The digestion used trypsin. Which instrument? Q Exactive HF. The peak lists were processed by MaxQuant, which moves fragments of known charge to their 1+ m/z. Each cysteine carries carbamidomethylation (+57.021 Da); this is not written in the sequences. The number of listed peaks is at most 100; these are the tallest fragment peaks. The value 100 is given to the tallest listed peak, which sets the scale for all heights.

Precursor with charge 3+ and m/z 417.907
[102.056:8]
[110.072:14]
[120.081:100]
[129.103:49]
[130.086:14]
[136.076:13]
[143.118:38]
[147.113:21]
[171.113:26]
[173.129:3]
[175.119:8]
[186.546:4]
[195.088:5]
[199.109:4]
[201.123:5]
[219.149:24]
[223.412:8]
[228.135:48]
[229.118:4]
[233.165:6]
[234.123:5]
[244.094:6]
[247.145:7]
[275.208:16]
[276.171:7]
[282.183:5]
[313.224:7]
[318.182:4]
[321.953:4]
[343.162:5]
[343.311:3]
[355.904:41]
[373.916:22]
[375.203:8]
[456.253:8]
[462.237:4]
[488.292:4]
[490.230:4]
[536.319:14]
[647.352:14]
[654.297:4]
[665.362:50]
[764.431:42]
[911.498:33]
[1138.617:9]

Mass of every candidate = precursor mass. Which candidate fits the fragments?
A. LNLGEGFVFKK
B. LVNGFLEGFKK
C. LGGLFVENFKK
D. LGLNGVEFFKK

The peptide is LGGLFVENFKK (C).

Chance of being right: 99%
Fragment assignments:
mz,ion
147.113,y1+
275.208,y2+
536.319,y4+
665.362,y5+
764.431,y6+
911.498,y7+
456.253,y7++
1138.617,y10+
171.113,b2+
228.135,b3+
488.292,b5+
129.103,y1-H2O+
130.086,y1-NH3+
647.352,y5-H2O+
143.118,a2+
201.123,internal VE-CO
219.149,internal FV-CO
229.118,internal VE
244.094,internal EN
247.145,internal FV
276.171,internal FK
318.182,internal GLF
343.162,internal VEN
375.203,internal GGLF
490.230,internal FVEN
102.056,imm E
120.081,imm F